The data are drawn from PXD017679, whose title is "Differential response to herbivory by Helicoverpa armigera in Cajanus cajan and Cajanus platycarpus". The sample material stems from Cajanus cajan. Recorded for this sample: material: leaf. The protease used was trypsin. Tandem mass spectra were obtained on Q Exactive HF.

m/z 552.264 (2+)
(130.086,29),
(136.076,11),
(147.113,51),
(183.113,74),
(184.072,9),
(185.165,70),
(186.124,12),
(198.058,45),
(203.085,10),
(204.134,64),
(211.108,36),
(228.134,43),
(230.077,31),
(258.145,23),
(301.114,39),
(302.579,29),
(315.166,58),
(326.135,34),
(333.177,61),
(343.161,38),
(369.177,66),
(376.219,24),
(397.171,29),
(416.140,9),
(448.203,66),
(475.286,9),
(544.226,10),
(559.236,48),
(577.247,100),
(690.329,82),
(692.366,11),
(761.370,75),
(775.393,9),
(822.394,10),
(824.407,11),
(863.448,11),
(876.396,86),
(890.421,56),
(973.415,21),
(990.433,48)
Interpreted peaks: 147.113 [y(1) +K]; 204.134 [y(2) +G]; 333.177 [y(3) +E]; 448.203 [y(4) +D]; 577.247 [y(5) +E]; 690.329 [y(6) +I]; 761.370 [y(7) +A]; 876.396 [y(8) +D]; 990.433 [y(9) +N]; 228.134 [b(2) +LN]; 343.161 [b(3) +D]; 130.086 [y(1)-NH3]; 186.124 [y(2)-H2O]; 559.236 [y(5)-H2O]; 973.415 [y(9)-NH3]; 211.108 [b(2)-NH3]; 326.135 [b(3)-NH3]; 397.171 [b(4)-NH3]; 315.166 [a(3)]; 230.077 [internal ND]; 301.114 [internal NDA]
First choice: LNDAIEDEGK [99%]
Mods: none; Calculated monoisotopic mass: 1102.5142 Da; Explained intensity: 68%; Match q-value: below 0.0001; Precursor neutral mass: 1102.513 Da